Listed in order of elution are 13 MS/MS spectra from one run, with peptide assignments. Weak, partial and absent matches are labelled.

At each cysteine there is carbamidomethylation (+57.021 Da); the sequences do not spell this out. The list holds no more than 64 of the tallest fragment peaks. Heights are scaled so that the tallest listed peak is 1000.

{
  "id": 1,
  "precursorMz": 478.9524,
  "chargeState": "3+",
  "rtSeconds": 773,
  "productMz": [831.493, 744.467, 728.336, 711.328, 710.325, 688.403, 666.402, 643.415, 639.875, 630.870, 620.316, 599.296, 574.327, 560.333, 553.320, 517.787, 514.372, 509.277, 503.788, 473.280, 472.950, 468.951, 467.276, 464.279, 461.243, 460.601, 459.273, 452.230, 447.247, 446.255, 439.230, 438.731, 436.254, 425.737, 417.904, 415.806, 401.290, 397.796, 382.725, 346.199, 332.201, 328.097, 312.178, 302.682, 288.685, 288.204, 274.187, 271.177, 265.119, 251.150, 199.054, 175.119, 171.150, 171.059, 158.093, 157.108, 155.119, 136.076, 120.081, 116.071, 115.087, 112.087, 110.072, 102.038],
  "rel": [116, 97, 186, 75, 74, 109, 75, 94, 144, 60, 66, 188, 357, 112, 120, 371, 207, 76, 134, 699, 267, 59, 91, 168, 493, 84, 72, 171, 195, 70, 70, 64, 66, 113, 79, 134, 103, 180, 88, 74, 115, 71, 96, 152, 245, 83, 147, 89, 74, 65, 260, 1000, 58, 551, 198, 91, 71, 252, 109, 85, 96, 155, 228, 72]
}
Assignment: RYQK[Dimethyl]STELLIR
Assignment confidence: 85%
Runners-up: none
Molecular formula: C64H111N19O18; Matched intensity: 50%; Cleavages seen: 8 of 10
Annotation:
imm(R-NH3): 112.087
imm(Y): 136.076
y1-H2O: 157.108
y1-NH3: 158.093
y1: 175.119
y2-NH3: 271.177
y2: 288.204
b4²⁺: 302.682
b5²⁺: 346.199
y3: 401.290
b7²⁺: 461.243
p-H2O³⁺: 472.950
p-NH3³⁺: 473.280
b8-NH3²⁺: 509.277
y4: 514.372
b8²⁺: 517.787
b9²⁺: 574.327
b10²⁺: 630.870
y10²⁺: 639.875
y5: 643.415
y6: 744.467
y7: 831.493

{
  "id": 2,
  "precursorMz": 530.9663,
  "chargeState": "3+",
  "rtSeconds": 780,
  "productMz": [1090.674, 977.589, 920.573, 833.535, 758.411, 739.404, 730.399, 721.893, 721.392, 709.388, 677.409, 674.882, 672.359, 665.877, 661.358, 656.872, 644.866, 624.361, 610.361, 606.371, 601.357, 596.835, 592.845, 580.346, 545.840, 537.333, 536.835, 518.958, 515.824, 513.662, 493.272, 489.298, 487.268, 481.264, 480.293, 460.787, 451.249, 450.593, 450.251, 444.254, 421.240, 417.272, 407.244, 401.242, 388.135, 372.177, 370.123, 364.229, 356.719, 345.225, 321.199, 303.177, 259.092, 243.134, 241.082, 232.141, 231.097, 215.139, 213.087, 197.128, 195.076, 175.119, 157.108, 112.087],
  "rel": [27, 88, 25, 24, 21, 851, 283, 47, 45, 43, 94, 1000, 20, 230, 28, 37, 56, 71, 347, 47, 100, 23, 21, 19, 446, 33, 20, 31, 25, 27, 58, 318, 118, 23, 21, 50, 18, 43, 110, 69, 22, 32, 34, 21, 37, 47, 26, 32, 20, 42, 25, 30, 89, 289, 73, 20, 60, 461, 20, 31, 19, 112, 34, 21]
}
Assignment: IEEELGSK[Dimethyl]AK[Dimethyl]FAGR
Assignment confidence: 90%
Runners-up: none
Molecular formula: C71H119N19O22; Matched intensity: 84%; Cleavages seen: 12 of 13; Taxon: Mus musculus
Annotation:
imm(R-NH3): 112.087
y1-H2O: 157.108
y1: 175.119
a2: 215.139
internal EE-CO: 231.097
y2: 232.141
internal EE-H2O: 241.082
b2: 243.134
internal EE: 259.092
y3: 303.177
internal EEE-H2O: 370.123
b3: 372.177
internal EEE: 388.135
y11³⁺: 407.244
y7²⁺: 417.272
y8²⁺: 460.787
y9-H2O²⁺: 480.293
y9²⁺: 489.298
y13³⁺: 493.272
y10-H2O²⁺: 536.835
y10-NH3²⁺: 537.333
y10²⁺: 545.840
y11-H2O²⁺: 601.357
y5: 606.371
y11²⁺: 610.361
b11²⁺: 644.866
y12-H2O²⁺: 665.877
y12²⁺: 674.882
y6: 677.409
y13-H2O²⁺: 730.399
y13²⁺: 739.404
y7: 833.535
y8: 920.573
y9: 977.589
y10: 1090.674

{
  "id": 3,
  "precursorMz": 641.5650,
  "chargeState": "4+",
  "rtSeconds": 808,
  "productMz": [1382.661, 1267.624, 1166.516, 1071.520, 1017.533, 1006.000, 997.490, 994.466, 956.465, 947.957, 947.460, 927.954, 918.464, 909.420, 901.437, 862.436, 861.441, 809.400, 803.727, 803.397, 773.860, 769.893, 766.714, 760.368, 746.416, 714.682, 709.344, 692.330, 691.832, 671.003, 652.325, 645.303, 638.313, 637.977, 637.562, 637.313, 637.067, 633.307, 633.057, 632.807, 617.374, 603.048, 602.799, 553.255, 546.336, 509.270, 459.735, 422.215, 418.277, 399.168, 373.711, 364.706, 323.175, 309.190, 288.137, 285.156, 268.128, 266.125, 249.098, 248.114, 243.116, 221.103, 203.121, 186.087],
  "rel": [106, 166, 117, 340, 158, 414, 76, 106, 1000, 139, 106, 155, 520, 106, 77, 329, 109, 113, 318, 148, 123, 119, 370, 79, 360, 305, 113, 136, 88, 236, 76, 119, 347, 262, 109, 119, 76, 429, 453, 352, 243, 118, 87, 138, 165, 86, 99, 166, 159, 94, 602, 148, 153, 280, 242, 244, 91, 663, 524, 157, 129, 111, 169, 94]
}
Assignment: HQGVMVGMGQK[Dimethyl]DSYVGDEAQSK[Dimethyl]R
Assignment confidence: 90%
Runners-up: none
Molecular formula: C107H175N33O36S2; Matched intensity: 78%; Cleavages seen: 18 of 22
Annotation:
internal QG: 186.087
b2-H2O: 248.114
b2-NH3: 249.098
b2: 266.125
b5-H2O²⁺: 268.128
internal QGV: 285.156
internal GVM: 288.137
y5²⁺: 309.190
y6-H2O²⁺: 364.706
y6²⁺: 373.711
y3: 418.277
b4: 422.215
y8²⁺: 459.735
y9²⁺: 509.270
y4: 546.336
b5: 553.255
y5: 617.374
p-H2O⁴⁺: 637.067
p-NH3⁴⁺: 637.313
p-NH3⁴⁺ iso1: 637.562
y17³⁺: 637.977
y17³⁺ iso1: 638.313
b6: 652.325
y18³⁺: 671.003
y12²⁺: 691.832
b13²⁺: 692.330
b7: 709.344
y19³⁺: 714.682
y6: 746.416
y21³⁺: 766.714
y13²⁺: 769.893
b14²⁺: 773.860
y22³⁺: 809.400
y7: 861.441
y15²⁺: 862.436
y8-NH3: 901.437
b17²⁺: 909.420
y8: 918.464
y16²⁺: 927.954
y17-H2O²⁺: 947.460
y17-NH3²⁺: 947.957
y17²⁺: 956.465
y18-NH3²⁺: 997.490
y18²⁺: 1006.000
y9: 1017.533
y19²⁺: 1071.520
y11: 1267.624
y12: 1382.661

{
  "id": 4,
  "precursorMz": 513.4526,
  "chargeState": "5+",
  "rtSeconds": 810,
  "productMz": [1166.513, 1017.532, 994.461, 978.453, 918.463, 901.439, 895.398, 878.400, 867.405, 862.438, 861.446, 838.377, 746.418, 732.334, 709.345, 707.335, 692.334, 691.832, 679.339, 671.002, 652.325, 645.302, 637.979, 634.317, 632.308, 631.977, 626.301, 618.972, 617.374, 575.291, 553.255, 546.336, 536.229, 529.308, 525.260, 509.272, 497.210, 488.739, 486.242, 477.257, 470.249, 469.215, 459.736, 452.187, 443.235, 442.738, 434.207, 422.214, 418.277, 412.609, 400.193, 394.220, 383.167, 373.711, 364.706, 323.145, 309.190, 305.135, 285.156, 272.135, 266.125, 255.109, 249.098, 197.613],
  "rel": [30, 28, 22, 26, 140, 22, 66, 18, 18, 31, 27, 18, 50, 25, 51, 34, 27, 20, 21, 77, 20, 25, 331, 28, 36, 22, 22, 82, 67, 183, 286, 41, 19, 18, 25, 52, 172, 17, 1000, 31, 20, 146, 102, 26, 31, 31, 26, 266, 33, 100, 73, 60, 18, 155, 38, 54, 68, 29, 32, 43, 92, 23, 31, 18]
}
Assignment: HQGVMVGMGQK[Dimethyl]DSYVGDEAQSK[Dimethyl]R
Assignment confidence: 85%
Runners-up: none
Molecular formula: C107H175N33O36S2; Matched intensity: 54%; Cleavages seen: 17 of 22
Annotation:
b2-NH3: 249.098
b2: 266.125
internal QGV: 285.156
b3-H2O: 305.135
y5²⁺: 309.190
b3: 323.145
y6-H2O²⁺: 364.706
y6²⁺: 373.711
a4: 394.220
y3: 418.277
b4: 422.214
y8²⁺: 459.736
y9²⁺: 509.272
a5: 525.260
y4-NH3: 529.308
b5-NH3: 536.229
y4: 546.336
b5: 553.255
y15³⁺: 575.291
y5: 617.374
y16³⁺: 618.972
y11²⁺: 634.317
y17³⁺: 637.979
b6: 652.325
y18³⁺: 671.002
y12²⁺: 691.832
b13²⁺: 692.334
b7: 709.345
y6: 746.418
y7: 861.446
y15²⁺: 862.438
y8-NH3: 901.439
y8: 918.463
y9: 1017.532

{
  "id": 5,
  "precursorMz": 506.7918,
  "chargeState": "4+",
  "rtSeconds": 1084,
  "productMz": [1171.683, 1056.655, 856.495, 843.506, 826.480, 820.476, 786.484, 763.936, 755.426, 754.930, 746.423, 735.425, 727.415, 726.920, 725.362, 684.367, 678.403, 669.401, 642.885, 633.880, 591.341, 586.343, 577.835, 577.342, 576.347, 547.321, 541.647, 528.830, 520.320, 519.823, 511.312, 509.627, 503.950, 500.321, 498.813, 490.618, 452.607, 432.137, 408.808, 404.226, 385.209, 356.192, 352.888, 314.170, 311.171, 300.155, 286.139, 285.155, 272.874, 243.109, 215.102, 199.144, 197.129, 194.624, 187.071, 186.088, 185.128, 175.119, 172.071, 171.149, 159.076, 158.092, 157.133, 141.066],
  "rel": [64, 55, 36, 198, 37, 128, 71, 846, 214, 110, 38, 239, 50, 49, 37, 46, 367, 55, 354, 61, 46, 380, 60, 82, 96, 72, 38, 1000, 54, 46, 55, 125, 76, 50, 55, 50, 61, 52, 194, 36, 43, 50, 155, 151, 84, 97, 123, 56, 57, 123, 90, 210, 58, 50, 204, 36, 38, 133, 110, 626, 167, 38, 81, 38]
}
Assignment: VVDALGNAIDGK[Dimethyl]GPIGSK[Dimethyl]TR
Assignment confidence: 90%
Runners-up: none
Molecular formula: C88H154N26O28; Matched intensity: 87%; Cleavages seen: 14 of 19; Taxon: Mus musculus
Annotation:
internal AL-CO: 157.133
y1-NH3: 158.092
internal DA-CO: 159.076
a2: 171.149
internal GN: 172.071
y1: 175.119
internal AL: 185.128
internal NA: 186.088
internal DA: 187.071
b2: 199.144
internal VD: 215.102
internal GNA: 243.109
internal LGN: 285.155
internal VDA: 286.139
internal DAL: 300.155
b3: 314.170
y10³⁺: 352.888
internal ALGN: 356.192
b4: 385.209
y13³⁺: 452.607
y14³⁺: 490.618
y9²⁺: 500.321
y15³⁺: 509.627
y10-H2O²⁺: 519.823
y10-NH3²⁺: 520.320
y10²⁺: 528.830
y16³⁺: 547.321
y5: 576.347
y11-H2O²⁺: 577.342
y11-NH3²⁺: 577.835
y11²⁺: 586.343
y12-H2O²⁺: 633.880
y12²⁺: 642.885
y13-H2O²⁺: 669.401
y13²⁺: 678.403
y14²⁺: 735.425
y15-H2O²⁺: 754.930
y15-NH3²⁺: 755.426
y15²⁺: 763.936
y7: 786.484
y16²⁺: 820.476
y8-NH3: 826.480
y8: 843.506
y10: 1056.655
y11: 1171.683

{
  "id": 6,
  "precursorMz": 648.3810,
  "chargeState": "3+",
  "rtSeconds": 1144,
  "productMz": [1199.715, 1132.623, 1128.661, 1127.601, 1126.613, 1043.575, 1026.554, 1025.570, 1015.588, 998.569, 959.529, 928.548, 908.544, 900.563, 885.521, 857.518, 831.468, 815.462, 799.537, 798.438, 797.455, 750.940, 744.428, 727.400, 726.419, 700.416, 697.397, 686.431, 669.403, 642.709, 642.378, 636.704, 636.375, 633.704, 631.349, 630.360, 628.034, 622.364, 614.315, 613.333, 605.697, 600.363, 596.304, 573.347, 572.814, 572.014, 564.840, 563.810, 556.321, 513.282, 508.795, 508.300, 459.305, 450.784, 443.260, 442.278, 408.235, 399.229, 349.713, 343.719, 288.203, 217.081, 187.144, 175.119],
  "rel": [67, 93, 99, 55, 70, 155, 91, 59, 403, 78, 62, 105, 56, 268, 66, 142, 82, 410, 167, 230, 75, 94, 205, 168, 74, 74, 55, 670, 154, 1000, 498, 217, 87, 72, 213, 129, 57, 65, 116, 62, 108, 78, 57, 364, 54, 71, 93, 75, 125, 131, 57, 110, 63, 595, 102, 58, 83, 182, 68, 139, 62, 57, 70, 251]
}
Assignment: QTGK[Dimethyl]TSIAIDTIINQK[Dimethyl]R
Assignment confidence: 90%
Runners-up: none
Molecular formula: C84H151N25O27; Matched intensity: 81%; Cleavages seen: 13 of 16; Taxon: Mus musculus
Annotation:
y1: 175.119
internal DT: 217.081
y5²⁺: 343.719
b8-H2O²⁺: 399.229
b8²⁺: 408.235
y3-NH3: 442.278
b4: 443.260
y7²⁺: 450.784
y3: 459.305
y8²⁺: 508.300
b10-H2O²⁺: 513.282
y4-NH3: 556.321
b11-H2O²⁺: 563.810
y9²⁺: 564.840
y15³⁺: 572.014
b11²⁺: 572.814
y4: 573.347
y10²⁺: 600.363
y16³⁺: 605.697
b6-H2O: 613.333
b6-NH3: 614.315
p-H2O³⁺: 642.378
p-NH3³⁺: 642.709
y5-NH3: 669.403
y5: 686.431
y12²⁺: 700.416
b7-H2O: 726.419
b7-NH3: 727.400
b7: 744.428
y13²⁺: 750.940
b8-H2O: 797.455
b8-NH3: 798.438
b8: 815.462
y15²⁺: 857.518
y7: 900.563
b9: 928.548
y8-NH3: 998.569
y8: 1015.588
b10-H2O: 1025.570
b10-NH3: 1026.554
b10: 1043.575
b11-H2O: 1126.613
b11-NH3: 1127.601
y10: 1199.715

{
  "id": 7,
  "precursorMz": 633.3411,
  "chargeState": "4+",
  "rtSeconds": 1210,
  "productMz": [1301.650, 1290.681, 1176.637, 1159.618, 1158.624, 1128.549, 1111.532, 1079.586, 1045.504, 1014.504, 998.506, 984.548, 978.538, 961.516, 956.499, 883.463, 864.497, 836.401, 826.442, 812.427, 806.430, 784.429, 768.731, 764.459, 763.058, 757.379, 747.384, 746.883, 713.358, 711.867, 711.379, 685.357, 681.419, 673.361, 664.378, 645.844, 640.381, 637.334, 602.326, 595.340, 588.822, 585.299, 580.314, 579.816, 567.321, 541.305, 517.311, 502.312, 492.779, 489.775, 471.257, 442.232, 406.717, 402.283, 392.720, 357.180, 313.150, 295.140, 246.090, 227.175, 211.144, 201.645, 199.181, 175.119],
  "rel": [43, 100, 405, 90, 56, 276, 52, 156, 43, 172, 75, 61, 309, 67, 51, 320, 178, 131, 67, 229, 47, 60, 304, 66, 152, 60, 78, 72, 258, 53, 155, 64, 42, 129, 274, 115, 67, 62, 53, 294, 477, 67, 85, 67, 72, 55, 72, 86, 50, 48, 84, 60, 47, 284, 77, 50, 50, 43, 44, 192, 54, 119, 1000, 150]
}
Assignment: LIGDAAK[Dimethyl]NQVAMNPTNTVFDAK[Dimethyl]R
Assignment confidence: 80%
Runners-up: none
Annotation:
y1: 175.119
a2: 199.181
y3²⁺: 201.645
b2: 227.175
internal MN: 246.090
internal NPT-H2O: 295.140
internal NPT: 313.150
y3: 402.283
y8²⁺: 489.775
y4: 517.311
y10-H2O²⁺: 579.816
y10-NH3²⁺: 580.314
y10²⁺: 588.822
y11-NH3²⁺: 637.334
y11²⁺: 645.844
y5: 664.378
y19³⁺: 711.379
y13²⁺: 746.883
y13²⁺ iso1: 747.384
y21³⁺: 768.731
y22³⁺: 806.430
y7: 864.497
y8-NH3: 961.516
y8: 978.538
y9: 1079.586
y10-H2O: 1158.624
y10-NH3: 1159.618
y10: 1176.637
y11: 1290.681

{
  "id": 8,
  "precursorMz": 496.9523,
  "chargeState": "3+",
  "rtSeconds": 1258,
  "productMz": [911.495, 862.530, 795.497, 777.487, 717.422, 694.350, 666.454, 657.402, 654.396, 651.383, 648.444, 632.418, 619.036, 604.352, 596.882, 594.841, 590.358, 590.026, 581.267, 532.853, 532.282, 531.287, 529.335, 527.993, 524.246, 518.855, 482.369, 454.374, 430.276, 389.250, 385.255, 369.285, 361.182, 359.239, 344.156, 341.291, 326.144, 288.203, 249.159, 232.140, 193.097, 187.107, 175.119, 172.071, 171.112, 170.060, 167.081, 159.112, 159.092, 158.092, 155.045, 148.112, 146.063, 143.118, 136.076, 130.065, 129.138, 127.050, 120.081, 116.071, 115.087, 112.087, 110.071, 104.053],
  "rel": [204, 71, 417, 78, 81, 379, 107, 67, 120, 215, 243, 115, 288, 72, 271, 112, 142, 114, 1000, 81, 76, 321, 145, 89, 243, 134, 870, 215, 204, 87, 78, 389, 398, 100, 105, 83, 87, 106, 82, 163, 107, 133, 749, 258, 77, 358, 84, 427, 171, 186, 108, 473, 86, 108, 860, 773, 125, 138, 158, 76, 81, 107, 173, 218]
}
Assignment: K[Dimethyl]LVIPSELGYGER
Assignment confidence: 85%
Runners-up: none
Molecular formula: C68H113N17O20; Matched intensity: 48%; Cleavages seen: 8 of 12; Taxon: Mus musculus
Annotation:
imm(R-NH3): 112.087
a1: 129.138
imm(Y): 136.076
internal LG-CO: 143.118
y1-NH3: 158.092
internal LG: 171.112
y1: 175.119
a3: 341.291
y3-NH3: 344.156
y3: 361.182
b3: 369.285
b7-H2O²⁺: 389.250
a4: 454.374
b4: 482.369
y4: 524.246
y5: 581.267
b6-H2O: 648.444
b6: 666.454
y6: 694.350
b7-H2O: 777.487
b7: 795.497

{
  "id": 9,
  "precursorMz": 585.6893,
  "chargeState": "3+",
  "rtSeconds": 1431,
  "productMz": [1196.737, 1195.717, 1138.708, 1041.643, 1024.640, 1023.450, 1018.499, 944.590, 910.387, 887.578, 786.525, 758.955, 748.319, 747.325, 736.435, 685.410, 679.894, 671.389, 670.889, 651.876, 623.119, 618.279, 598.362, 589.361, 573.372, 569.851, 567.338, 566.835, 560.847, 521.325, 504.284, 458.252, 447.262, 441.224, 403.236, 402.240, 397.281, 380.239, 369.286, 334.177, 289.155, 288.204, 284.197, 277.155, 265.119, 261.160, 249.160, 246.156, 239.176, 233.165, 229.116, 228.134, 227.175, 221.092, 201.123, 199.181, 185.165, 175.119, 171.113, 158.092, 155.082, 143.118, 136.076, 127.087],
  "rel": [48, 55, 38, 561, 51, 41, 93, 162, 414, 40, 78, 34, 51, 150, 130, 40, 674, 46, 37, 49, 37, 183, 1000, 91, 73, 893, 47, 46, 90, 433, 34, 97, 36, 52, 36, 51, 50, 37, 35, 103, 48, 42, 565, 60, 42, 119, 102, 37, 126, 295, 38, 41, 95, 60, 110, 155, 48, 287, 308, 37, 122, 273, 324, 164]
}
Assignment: GILLYGPPGTGK[Dimethyl]TLIAR
Assignment confidence: 85%
Runners-up: none
Molecular formula: C82H139N21O21; Matched intensity: 73%; Cleavages seen: 11 of 16; Taxon: Mus musculus
Annotation:
internal GP-CO: 127.087
imm(Y): 136.076
a2: 143.118
internal GP: 155.082
y1-NH3: 158.092
b2: 171.113
y1: 175.119
internal IL-CO: 199.181
internal YG: 221.092
internal IL: 227.175
y2: 246.156
internal LY-CO: 249.160
internal LY: 277.155
b3: 284.197
internal LYG: 334.177
a4: 369.286
b4: 397.281
internal LLYG: 447.262
y10²⁺: 521.325
y11-H2O²⁺: 560.847
y11²⁺: 569.851
y5: 573.372
y12-H2O²⁺: 589.361
y12²⁺: 598.362
y13-H2O²⁺: 670.889
y13-H2O²⁺ iso1: 671.389
y13²⁺: 679.894
y14²⁺: 736.435
y7: 786.525
y9: 944.590
y10: 1041.643
y12: 1195.717

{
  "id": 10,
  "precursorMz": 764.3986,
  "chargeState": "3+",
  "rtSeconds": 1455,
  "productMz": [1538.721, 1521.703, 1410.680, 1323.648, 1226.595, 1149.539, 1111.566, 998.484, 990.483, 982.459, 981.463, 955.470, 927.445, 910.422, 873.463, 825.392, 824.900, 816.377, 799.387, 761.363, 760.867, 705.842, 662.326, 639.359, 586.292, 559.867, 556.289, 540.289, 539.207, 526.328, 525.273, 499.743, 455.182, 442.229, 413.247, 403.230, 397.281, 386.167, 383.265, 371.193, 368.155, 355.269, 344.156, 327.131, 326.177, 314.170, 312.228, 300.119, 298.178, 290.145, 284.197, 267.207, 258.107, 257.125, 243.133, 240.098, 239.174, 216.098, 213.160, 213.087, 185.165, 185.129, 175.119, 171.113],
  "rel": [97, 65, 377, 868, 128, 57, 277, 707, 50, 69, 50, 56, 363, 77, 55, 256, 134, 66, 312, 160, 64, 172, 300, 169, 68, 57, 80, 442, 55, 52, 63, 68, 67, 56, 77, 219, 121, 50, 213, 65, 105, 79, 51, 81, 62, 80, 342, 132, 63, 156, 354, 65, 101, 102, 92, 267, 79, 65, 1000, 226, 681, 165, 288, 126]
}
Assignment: VLVALEQQSPDIAQCVHLDR
Assignment confidence: 99%
Runners-up: none
Molecular formula: C98H163N29O32S; Matched intensity: 90%; Cleavages seen: 15 of 19; Taxon: Mus musculus
Annotation:
internal VA: 171.113
y1: 175.119
internal AL: 185.129
a2: 185.165
internal PD: 213.087
b2: 213.160
internal QS: 216.098
internal EQ-H2O: 240.098
internal LE: 243.133
internal QQ: 257.125
internal EQ: 258.107
internal LVA: 284.197
y2: 290.145
internal SPD: 300.119
b3: 312.228
internal ALE: 314.170
internal QQS: 344.156
a4: 355.269
internal EQQ-H2O: 368.155
internal LEQ: 371.193
b4: 383.265
internal EQQ: 386.167
internal LVAL: 397.281
y3: 403.230
internal ALEQ: 442.229
y8²⁺: 499.743
y4: 540.289
y9²⁺: 556.289
y5: 639.359
y11²⁺: 662.326
y12²⁺: 705.842
y13-H2O²⁺: 760.867
y13-NH3²⁺: 761.363
y6: 799.387
y14-H2O²⁺: 824.900
y14-NH3²⁺: 825.392
y7-NH3: 910.422
y7: 927.445
y8-NH3: 981.463
y17²⁺: 990.483
y8: 998.484
y9: 1111.566
y10: 1226.595
y11: 1323.648
y12: 1410.680
y13-NH3: 1521.703

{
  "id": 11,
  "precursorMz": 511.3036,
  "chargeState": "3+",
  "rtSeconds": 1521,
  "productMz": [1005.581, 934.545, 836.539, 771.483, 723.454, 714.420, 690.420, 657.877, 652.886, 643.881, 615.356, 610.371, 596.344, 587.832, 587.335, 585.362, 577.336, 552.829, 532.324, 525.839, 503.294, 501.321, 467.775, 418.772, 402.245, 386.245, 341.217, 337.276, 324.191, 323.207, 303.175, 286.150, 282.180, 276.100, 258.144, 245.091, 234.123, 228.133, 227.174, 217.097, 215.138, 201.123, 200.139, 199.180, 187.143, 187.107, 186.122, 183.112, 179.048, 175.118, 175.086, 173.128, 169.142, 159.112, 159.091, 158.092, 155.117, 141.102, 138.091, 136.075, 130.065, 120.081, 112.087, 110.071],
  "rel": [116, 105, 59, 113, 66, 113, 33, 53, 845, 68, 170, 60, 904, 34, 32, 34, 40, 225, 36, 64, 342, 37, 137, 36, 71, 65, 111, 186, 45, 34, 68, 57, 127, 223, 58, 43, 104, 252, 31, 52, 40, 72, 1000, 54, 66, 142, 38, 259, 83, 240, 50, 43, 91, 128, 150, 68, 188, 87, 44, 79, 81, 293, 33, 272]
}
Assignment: NLLSVAYK[Dimethyl]NVVGAR
Assignment confidence: 90%
Runners-up: none
Molecular formula: C69H118N20O19; Matched intensity: 68%; Cleavages seen: 11 of 13
Annotation:
imm(R-NH3): 112.087
imm(Y): 136.075
y1-NH3: 158.092
internal SV-CO: 159.112
internal LS-CO: 173.128
y1: 175.118
internal LS-H2O: 183.112
internal SV: 187.107
internal LL-CO: 199.180
a2: 200.139
internal LS: 201.123
internal LL: 227.174
b2: 228.133
internal SVA: 258.144
y3-NH3: 286.150
y3: 303.175
b3-H2O: 323.207
b3-NH3: 324.191
b3: 341.217
y7²⁺: 386.245
y4: 402.245
y8²⁺: 467.775
y9²⁺: 503.294
y10²⁺: 552.829
y11-H2O²⁺: 587.335
y11-NH3²⁺: 587.832
y11²⁺: 596.344
y6: 615.356
b12²⁺: 643.881
y12²⁺: 652.886
y7: 771.483
y8: 934.545
y9: 1005.581

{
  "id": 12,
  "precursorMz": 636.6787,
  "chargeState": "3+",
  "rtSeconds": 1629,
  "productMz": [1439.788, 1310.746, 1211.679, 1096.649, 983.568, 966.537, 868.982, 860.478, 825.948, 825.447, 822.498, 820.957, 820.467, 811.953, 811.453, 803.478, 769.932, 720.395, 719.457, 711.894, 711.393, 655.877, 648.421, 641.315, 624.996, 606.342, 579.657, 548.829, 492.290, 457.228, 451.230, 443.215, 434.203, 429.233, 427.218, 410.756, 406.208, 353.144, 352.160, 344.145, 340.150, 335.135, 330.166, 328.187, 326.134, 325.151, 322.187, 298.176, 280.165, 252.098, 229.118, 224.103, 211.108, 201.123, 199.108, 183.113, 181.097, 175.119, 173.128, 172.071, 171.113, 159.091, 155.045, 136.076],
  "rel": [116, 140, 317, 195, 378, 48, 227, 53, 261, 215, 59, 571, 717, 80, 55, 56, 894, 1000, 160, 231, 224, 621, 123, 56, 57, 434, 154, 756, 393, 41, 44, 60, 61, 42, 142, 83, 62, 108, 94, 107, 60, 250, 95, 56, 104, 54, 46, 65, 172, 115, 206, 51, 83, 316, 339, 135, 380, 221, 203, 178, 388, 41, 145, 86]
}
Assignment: GNPTVEVDLYTAK[Dimethyl]GLFR
Assignment confidence: 90%
Runners-up: none
Molecular formula: C87H138N22O26; Matched intensity: 81%; Cleavages seen: 13 of 16
Annotation:
imm(Y): 136.076
b2-NH3: 155.045
internal GL: 171.113
b2: 172.071
internal TV-CO: 173.128
y1: 175.119
internal PT-H2O: 181.097
internal TV-H2O: 183.113
internal PT: 199.108
internal TV: 201.123
internal VE-H2O: 211.108
internal VE: 229.118
b3-NH3: 252.098
internal PTV-H2O: 280.165
internal PTV: 298.176
y2: 322.187
internal EVD-H2O: 326.134
internal VEV: 328.187
internal TVE: 330.166
internal EVD: 344.145
b4-H2O: 352.160
b4-NH3: 353.144
y7²⁺: 410.756
internal PTVE: 427.218
internal TVEV: 429.233
internal VEVD: 443.215
b5-H2O: 451.230
internal EVDL: 457.228
y4: 492.290
y9²⁺: 548.829
y15³⁺: 579.657
y10²⁺: 606.342
internal PTVEVD: 641.315
y5: 648.421
y11²⁺: 655.877
y12-H2O²⁺: 711.393
y12-H2O²⁺ iso1: 711.894
y6: 719.457
y12²⁺: 720.395
y13²⁺: 769.932
y7-NH3: 803.478
y14-H2O²⁺: 811.453
y14-H2O²⁺ iso1: 811.953
y15²⁺: 868.982
y8-NH3: 966.537
y8: 983.568
y9: 1096.649
y10: 1211.679
y11: 1310.746
y12: 1439.788

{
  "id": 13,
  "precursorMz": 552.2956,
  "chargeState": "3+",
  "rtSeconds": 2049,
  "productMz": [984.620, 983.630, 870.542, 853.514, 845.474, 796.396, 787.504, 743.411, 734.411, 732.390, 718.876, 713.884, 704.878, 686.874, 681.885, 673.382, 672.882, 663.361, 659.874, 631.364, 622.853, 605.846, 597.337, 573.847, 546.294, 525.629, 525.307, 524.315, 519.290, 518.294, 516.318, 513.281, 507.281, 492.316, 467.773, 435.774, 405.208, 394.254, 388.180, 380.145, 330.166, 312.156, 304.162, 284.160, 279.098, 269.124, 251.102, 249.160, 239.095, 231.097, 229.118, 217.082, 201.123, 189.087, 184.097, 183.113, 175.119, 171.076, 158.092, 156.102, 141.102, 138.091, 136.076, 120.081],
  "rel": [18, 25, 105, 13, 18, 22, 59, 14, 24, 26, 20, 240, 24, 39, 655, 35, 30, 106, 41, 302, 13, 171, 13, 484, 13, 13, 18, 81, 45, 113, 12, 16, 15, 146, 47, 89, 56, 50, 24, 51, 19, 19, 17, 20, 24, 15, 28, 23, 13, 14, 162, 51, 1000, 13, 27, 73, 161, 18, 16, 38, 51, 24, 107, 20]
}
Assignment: DLTDYLM[Oxidation]K[Dimethyl]ILTER
Assignment confidence: 90%
Runners-up: none
Molecular formula: C73H123N17O24S; Matched intensity: 86%; Cleavages seen: 10 of 12
Annotation:
imm(Y): 136.076
y1-NH3: 158.092
y1: 175.119
internal TD-CO: 189.087
a2: 201.123
internal TD: 217.082
b2: 229.118
internal TE: 231.097
internal DY-CO: 251.102
internal DY: 279.098
y2: 304.162
b3-H2O: 312.156
b3: 330.166
internal TDY: 380.145
y3-NH3: 388.180
y6²⁺: 394.254
y3: 405.208
y7-CH4SO²⁺: 435.774
y7²⁺: 467.773
y8-CH4SO²⁺: 492.316
y4: 518.294
y8²⁺: 524.315
p-H2O³⁺: 546.294
y9-CH4SO²⁺: 573.847
y9-NH3²⁺: 597.337
y9²⁺: 605.846
y10-CH4SO²⁺: 631.364
y10²⁺: 663.361
y11-CH4SO²⁺: 681.885
y11-H2O²⁺: 704.878
y11²⁺: 713.884
y6: 787.504
y7-CH4SO: 870.542
y8-CH4SO: 983.630

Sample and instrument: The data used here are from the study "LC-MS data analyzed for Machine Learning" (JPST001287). The specimen is from Mus musculus. Liver homogenized in phase-transfer surfactant, reduced (TCEP), alkylated (iodoacetamide), digested with trypsin and Lys-C, StageTip C18 desalted; optional light/heavy dimethyl labelling; nanoLC (EASY-nLC 1000, C18) with Q Exactive MS/MS. Proteins were proteolysed with trypsin. The peptides were measured on Q Exactive.